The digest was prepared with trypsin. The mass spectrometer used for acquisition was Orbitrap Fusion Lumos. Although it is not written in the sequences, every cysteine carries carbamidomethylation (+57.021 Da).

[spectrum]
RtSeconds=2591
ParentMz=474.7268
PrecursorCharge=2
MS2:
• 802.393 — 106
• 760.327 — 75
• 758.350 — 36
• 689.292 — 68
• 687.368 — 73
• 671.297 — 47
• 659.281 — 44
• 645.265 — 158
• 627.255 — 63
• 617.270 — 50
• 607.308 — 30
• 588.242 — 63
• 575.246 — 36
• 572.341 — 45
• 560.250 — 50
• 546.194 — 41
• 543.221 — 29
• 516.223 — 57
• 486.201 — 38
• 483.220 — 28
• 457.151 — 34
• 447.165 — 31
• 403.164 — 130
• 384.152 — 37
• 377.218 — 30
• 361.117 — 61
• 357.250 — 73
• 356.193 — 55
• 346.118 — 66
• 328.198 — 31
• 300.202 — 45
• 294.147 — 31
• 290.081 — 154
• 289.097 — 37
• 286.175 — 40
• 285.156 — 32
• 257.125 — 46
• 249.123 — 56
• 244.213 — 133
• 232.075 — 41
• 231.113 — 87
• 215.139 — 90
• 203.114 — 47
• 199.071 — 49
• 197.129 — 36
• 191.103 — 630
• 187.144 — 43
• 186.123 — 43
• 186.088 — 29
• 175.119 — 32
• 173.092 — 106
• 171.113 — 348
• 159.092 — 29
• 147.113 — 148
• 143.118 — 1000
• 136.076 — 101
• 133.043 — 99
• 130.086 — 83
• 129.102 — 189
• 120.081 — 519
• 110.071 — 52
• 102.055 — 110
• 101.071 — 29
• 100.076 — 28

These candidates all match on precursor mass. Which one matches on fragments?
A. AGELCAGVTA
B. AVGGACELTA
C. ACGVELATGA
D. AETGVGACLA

B: AVGGACELTA. Matching b and y ions: 3 for A, 7 for B, 2 for C and 0 for D.

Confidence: 99%
Matched peaks:
imm. E: 102.055
imm. C(cam): 133.043
a2: 143.118
b2: 171.113
y2-H2O: 173.092
GGA internal: 186.088
LT-CO internal: 187.144
y2: 191.103
LT-H2O internal: 197.129
LT internal: 215.139
AC internal: 232.075
b4: 285.156
y3-H2O: 286.175
GAC internal: 289.097
CE internal: 290.081
a5: 328.198
GGAC internal: 346.118
b5: 356.193
ACE internal: 361.117
CEL internal: 403.164
b6: 516.223
y5-H2O: 575.246
a7: 617.270
b7-H2O: 627.255
b7: 645.265
b8: 758.350
y8-H2O: 760.327